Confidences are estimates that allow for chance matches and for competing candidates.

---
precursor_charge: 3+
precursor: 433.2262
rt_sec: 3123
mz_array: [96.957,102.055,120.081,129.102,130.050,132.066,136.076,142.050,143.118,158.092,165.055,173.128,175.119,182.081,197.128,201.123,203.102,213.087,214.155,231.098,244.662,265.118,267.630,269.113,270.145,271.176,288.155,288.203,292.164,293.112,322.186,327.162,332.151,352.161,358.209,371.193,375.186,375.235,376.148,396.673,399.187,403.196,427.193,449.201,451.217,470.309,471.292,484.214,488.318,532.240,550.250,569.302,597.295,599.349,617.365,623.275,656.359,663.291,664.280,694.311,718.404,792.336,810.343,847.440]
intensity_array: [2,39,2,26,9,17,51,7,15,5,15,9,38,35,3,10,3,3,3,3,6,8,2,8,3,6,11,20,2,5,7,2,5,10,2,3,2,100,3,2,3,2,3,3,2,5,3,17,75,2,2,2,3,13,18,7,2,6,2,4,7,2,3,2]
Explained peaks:
175.119 → y1
288.203 → y2
375.235 → y3
488.318 → y4
244.662 → y4²⁺
617.365 → y5
718.404 → y6
288.155 → b2
451.217 → b3
810.343 → b6
158.092 → y1-NH3
271.176 → y2-NH3
358.209 → y3-NH3
470.309 → y4-H2O
471.292 → y4-NH3
599.349 → y5-H2O
270.145 → b2-H2O
663.291 → b5-H2O
664.280 → b5-NH3
332.151 → b5-H2O²⁺
792.336 → b6-H2O
396.673 → b6-H2O²⁺
173.128 → LS-CO internal
201.123 → LS internal
203.102 → ET-CO internal
213.087 → ET-H2O internal
231.098 → ET internal
265.118 → YE-CO internal
293.112 → YE internal
102.055 → Imm-E
136.076 → Imm-Y
Best match: TK[+58.0055]YETELSLR
How sure: 60%
Not ruled out: [+58.0055]-TKYETELSLR (prob. 10%)
Too few site-determining ions to place the modification firmly.
Observed mass: 1296.657 Da

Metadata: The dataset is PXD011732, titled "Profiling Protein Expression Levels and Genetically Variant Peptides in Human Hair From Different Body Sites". The biological material was derived from Homo sapiens. Protease: trypsin. Note that the data were acquired on Q Exactive with HCD fragmentation.